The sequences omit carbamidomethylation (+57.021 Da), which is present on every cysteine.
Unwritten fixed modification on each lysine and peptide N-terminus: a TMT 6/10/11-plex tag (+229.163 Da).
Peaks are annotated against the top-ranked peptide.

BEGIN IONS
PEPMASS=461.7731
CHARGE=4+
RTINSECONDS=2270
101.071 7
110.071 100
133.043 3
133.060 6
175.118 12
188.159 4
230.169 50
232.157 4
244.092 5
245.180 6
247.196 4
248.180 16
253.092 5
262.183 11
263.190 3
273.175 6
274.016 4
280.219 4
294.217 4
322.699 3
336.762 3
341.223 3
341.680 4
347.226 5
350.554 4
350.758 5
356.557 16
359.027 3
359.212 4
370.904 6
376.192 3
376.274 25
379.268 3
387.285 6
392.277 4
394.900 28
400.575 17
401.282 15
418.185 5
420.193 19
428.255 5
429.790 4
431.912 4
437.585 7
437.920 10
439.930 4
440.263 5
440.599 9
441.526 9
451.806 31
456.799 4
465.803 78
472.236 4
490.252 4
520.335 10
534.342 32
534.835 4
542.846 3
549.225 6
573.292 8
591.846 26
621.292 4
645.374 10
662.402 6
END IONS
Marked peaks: 376.274 -> y1 +K; 232.157 -> y2++ +S; 534.342 -> y3 +A; 662.402 -> y4 +Q; 294.217 -> b1++ +K; 350.758 -> b2++ +L; 401.282 -> b3++ +T; 465.803 -> b4++ +E; 356.557 -> b5+++ +H; 591.846 -> b6++ +D; 394.900 -> b6+++; 437.585 -> b7+++ +Q; 645.374 -> y4-NH3; 322.699 -> y4-H2O++; 392.277 -> b3-H2O++; 456.799 -> b4-H2O++; 244.092 -> internal DQ; 253.092 -> internal HD; 101.071 -> imm Q; 110.071 -> imm H; 230.169 -> intact tag; 437.920 -> b7+++ iso1
Best candidate: KLTEHDQASK
Confidence: 0.99
Chemical formula: C72[13C]12H141N18[15N]3O24 | Calculated monoisotopic mass: 1843.0772 Da | Error: -7.5 ppm | Bonds covered: 9 of 9 | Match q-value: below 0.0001 | From protein: Nuclear mitotic apparatus protein 1 (Numa1, E9Q7G0) | Position in protein: 1539-1548 | Taxon: Mus musculus | Order not shown by the fragments: none

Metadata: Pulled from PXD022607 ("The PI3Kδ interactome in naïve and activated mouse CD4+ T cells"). Sample from Mus musculus. Protein cleavage by trypsin. Instrument = Q Exactive Plus; fragmentation = HCD.